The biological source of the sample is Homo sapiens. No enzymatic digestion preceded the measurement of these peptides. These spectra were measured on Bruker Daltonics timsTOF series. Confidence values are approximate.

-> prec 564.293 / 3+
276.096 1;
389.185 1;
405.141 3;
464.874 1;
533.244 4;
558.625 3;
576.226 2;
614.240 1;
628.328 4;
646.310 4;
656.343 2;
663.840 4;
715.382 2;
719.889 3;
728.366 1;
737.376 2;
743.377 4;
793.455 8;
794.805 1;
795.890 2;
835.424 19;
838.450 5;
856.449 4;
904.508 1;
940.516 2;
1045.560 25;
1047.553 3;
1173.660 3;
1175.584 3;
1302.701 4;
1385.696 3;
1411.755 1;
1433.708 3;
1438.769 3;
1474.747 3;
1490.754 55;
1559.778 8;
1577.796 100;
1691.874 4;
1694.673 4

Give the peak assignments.
ion	m/z
y14	1577.796
y13	1490.754
y9	1045.560
y7	835.424
y14-H2O	1559.778
b8-H2O	838.450
b6	646.310
y11	1302.701
b6-H2O	628.328
b7	743.377
b8	856.449
y10	1173.660
precursor-NH3+++	558.625
int. SGME	405.141
y12	1433.708
b13++	719.889
b13	1438.769
a7	715.382
y13-NH3++	737.376
b4	389.185
int. SGM	276.096

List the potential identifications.
ISGMEKPLPLRTDFS
Match probability: 0.99

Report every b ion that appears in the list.
b4, b6, b7, b8 and b13.

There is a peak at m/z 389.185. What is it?
The ion observed at m/z 389.185 is b4. It represents the first 4 residues (ISGM), charge 1+.

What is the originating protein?
Stimulator of interferon genes protein (STING1, Q86WV6), residues 365 to 379.